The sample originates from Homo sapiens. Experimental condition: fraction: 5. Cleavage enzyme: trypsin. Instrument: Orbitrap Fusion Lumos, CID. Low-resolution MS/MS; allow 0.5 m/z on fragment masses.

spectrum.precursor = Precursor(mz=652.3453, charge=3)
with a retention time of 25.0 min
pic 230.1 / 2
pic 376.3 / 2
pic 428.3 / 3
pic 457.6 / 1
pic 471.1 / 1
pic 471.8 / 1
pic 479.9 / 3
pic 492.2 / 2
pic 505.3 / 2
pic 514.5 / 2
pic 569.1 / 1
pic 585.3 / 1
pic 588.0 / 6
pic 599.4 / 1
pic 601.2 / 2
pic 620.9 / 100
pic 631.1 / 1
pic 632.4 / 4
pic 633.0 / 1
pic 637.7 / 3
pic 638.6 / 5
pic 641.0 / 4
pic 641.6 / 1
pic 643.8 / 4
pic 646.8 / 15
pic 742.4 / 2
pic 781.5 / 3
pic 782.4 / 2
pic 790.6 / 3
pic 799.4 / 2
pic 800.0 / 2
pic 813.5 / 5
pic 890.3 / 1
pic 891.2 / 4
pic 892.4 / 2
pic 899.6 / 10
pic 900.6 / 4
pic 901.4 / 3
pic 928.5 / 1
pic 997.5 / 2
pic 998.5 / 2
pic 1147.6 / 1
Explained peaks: y1 at 376.3, b6^2+ at 479.9, b8^2+ at 588.0, precursor-18^3+ at 646.8, y4 at 781.5, y4 13C at 782.4, b11^2+ at 790.6, y6 at 997.5, y6 13C at 998.5
Assignment: (tmt)-RRGETESEEFEK(tmt) 90%
PTMs: a TMT 6/10/11-plex tag on the N-terminus and a TMT 6/10/11-plex tag on K12
Theoretical neutral mass: 1954.0162 Da
Mass error: -1.1 ppm
Cleavages seen: 3 of 11
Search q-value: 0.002
Protein match: Caldesmon (CALD1, Q05682)
Residues: 542-553
Organism: Homo sapiens
Order not fixed by the main ion series: R1-E6, S7-E8, E9-E11